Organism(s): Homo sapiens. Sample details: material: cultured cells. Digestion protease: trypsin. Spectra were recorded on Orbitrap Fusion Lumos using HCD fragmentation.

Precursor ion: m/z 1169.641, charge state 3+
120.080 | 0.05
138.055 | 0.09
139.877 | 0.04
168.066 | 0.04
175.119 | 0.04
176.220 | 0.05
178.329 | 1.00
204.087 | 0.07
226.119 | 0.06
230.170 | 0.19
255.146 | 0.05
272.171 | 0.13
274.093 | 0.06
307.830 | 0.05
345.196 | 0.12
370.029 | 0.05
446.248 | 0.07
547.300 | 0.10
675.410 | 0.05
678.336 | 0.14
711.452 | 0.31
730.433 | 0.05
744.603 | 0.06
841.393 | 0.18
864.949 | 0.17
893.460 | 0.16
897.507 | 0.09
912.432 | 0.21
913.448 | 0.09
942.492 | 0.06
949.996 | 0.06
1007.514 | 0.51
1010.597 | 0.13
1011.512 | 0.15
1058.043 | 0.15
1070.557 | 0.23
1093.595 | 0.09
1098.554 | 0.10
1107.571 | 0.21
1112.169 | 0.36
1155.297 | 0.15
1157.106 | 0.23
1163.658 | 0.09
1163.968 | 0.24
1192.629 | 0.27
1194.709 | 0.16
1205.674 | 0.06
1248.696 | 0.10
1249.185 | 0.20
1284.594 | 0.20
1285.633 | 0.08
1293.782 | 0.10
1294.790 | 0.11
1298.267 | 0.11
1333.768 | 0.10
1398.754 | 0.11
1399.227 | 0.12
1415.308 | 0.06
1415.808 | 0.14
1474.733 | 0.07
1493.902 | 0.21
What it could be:
#1 [TMT6plex]-DTTMYAVSADSK[TMT6plex]GLDTVVALLADVVLQPR: confident
Modified residues: a TMT 6/10/11-plex tag on the N-terminus and a TMT 6/10/11-plex tag on K12 | Chemical formula: C149[13C]8H262N36[15N]2O49S | Theoretical neutral mass: 3505.9108 Da | Intensity explained: 70% | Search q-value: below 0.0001 | Observed mass: 3505.901 Da | Residues whose order the peaks leave open: A9-D10, S11-K12, A22-D23, V24-Q27
Ions assigned:
175.119: y1
272.171: y2
711.452: y6
897.507: y8
1010.597: y9
1194.709: y11
1293.782: y12
1493.902: y14
1112.169: y19++
1248.696: y22++
1298.267: y23++
1333.768: y24++
1415.308: y25++
345.196: b1
446.248: b2
547.300: b3
678.336: b4
841.393: b5
912.432: b6
1011.512: b7
1098.554: b8
1284.594: b10
864.949: b12++
893.460: b13++
949.996: b14++
1007.514: b15++
1058.043: b16++
1107.571: b17++
1157.106: b18++
1192.629: b19++
1249.185: b20++
1398.754: b23++
255.146: y2-NH3
1163.658: precursor-H2O+++
1163.968: precursor-NH3+++
226.119: internal-QP
230.170: intact tag
1294.790: y12 isotope
1415.808: y25++ isotope